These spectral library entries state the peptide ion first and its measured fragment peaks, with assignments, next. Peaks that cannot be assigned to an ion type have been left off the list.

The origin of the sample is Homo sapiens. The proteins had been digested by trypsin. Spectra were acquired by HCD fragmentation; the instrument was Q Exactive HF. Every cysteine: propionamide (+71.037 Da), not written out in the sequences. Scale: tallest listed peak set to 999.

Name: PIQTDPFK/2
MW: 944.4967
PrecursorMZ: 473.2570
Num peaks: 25
70.066 774 immonium P
74.061 79 immonium T
84.045 136 immonium Q-17
84.081 196 immonium K-17
86.097 999 immonium L/I
101.071 122 immonium Q
120.081 133 immonium F
129.103 293 y1-18
130.086 98 y1-17
147.113 221 y1
183.149 442 a2
211.144 117 b2
217.134 49 int PF-28
245.129 66 int PF
294.183 48 y2
339.205 76 b3
345.143 46 int QTD
391.234 385 y3
506.262 30 y4
555.271 87 b5
607.310 53 y5
717.356 38 y6-18
718.343 106 y6-17
735.366 129 y6
848.445 77 y7
Probability correct: 99%